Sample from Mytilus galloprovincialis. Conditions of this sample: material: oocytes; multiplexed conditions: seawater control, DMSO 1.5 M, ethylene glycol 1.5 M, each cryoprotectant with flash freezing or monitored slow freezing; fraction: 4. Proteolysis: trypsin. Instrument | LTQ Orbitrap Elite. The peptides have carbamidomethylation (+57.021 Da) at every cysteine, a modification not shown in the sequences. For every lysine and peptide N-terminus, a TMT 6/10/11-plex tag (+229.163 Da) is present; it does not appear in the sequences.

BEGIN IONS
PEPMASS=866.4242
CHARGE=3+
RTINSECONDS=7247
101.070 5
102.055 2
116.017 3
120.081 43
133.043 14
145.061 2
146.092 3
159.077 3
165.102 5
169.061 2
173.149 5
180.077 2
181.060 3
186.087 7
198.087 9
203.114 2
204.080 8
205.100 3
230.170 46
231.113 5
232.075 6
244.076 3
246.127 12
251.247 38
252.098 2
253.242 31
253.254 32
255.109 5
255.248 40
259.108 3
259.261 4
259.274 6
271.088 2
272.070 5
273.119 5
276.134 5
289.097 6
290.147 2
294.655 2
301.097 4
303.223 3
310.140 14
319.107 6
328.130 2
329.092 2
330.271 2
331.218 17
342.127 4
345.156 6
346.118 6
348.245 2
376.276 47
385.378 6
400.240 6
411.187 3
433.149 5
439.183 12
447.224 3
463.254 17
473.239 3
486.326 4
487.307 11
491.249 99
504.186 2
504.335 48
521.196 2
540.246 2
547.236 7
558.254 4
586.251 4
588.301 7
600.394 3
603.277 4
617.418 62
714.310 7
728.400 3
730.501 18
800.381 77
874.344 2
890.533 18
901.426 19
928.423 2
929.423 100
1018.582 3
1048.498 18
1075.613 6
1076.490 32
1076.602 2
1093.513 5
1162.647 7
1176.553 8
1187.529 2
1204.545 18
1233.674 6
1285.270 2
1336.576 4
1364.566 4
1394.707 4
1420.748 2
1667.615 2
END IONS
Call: TCPPDEFQCASGQCILQK
Posterior probability: 99%
Close rivals: none in contention
Modified residues: only the fixed ones; Chemical formula: C104[13C]8H179N27[15N]2O35S3; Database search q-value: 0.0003; From protein: Uncharacterized protein (AM593_03097, A0A3L5TUH1); Observed mass: 2596.251 Da
Marked peaks:
* 929.42 = b(6)
* 491.25 = b(2)
* 800.38 = b(5)
* 617.42 = y(3)
* 504.34 = y(2)
* 376.28 = y(1)
* 230.17 = cleaved tag
* 120.08 = imm. F
* 1076.49 = b(7)
* 901.43 = a(6)
* 730.50 = y(4)
* 890.53 = y(5)
* 1048.50 = a(7)
* 1204.55 = b(8)
* 331.22 = b(1)
* 463.25 = a(2)
* 133.04 = imm. C(cam)
* 310.14 = int. PPD
* 439.18 = int. PPDE
* 487.31 = y(2)-NH3
* 1176.55 = a(8)
* 204.08 = int. CA-CO
* 1162.65 = y(8)
* 588.30 = b(3)
* 714.31 = int. PPDEFQ
* 186.09 = int. GQ
* 289.10 = int. QC
* 346.12 = int. GQC
* 1233.67 = y(9)
* 1075.61 = y(7)
* 232.08 = int. CA
* 319.11 = int. CAS
* 101.07 = imm. Q
* 433.15 = int. SGQC
* 255.11 = int. SGQ-H2O
* 276.13 = int. FQ
* 273.12 = int. SGQ
* 342.13 = int. PDE
* 586.25 = int. PPDEF
* 301.10 = int. CAS-H2O
* 486.33 = y(2)-H2O
* 303.22 = a(1)
* 473.24 = b(2)-H2O
* 600.39 = y(3)-NH3
* 1018.58 = y(6)
* 159.08 = int. AS
* 145.06 = int. SG
* 102.06 = imm. E
* 1187.53 = b(8)-NH3